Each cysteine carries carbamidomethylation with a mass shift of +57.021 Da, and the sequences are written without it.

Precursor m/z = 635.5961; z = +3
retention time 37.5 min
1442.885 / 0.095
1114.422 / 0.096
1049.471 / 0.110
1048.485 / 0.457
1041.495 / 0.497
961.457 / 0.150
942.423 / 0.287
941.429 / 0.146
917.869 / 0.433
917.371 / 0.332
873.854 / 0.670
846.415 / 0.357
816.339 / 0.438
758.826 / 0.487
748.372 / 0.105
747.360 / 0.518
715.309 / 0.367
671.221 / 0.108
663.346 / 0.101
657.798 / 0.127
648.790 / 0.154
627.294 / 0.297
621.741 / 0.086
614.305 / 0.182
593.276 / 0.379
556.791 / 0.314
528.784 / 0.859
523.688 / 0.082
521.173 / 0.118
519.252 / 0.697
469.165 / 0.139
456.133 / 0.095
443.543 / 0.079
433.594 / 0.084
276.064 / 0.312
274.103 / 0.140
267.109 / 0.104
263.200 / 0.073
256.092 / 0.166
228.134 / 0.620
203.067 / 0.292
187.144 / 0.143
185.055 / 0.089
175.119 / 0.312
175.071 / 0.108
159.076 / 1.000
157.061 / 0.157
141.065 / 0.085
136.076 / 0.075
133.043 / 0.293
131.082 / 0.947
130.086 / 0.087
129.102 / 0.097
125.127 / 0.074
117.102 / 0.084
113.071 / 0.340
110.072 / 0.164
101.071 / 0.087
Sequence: ASDDSN(+0.98)EHSDVIDSQER
ID confidence: confident, 99%
PTMs: deamidation on N6; Chemical formula: C73H113N23O37; Calculated mass: 1903.7668 Da; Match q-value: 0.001; Protein match: Osteopontin isoform a (SPP1, F7F5M6); Residues: 250-266; Species: Macaca mulatta; Stretches of unproven order: D10-V11, I12-D13, S14-E16
Fragment ions: b2 (159.08); a2 (131.08); y4 (519.25); y15^2 (873.85); y6 (747.36); y13^2 (758.83); y9 (1048.49); y14^2 (816.34); y16^2 13C (917.87); y10^2 (593.28); y12^2 (715.31); y16^2 (917.37); y1 (175.12); int SD (203.07); b3-H2O (256.09); imm H (110.07); y11-H2O^2 (648.79); y8 (961.46); b3 (274.10); int SN(+0.98)EH (469.17); y11^2 (657.80); b10-H2O^2 (521.17); int SD-CO (175.07); int EH (267.11); int SD-H2O (185.06); imm Q (101.07); b2-H2O (141.07)

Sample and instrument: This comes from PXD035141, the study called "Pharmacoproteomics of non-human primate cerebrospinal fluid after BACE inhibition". Sample from Macaca mulatta. Pharmacoproteomics of rhesus macaque cerebrospinal fluid after a single oral dose of the BACE inhibitor MBI-4 or vehicle, to find in vivo BACE1 substrates. CSF was sampled before dosing and at 12 and 24 h after dosing, with three animals per dose level. Sample conditions: material: cerebrospinal fluid. The enzyme used for digestion was trypsin. These are HCD spectra acquired on Q Exactive.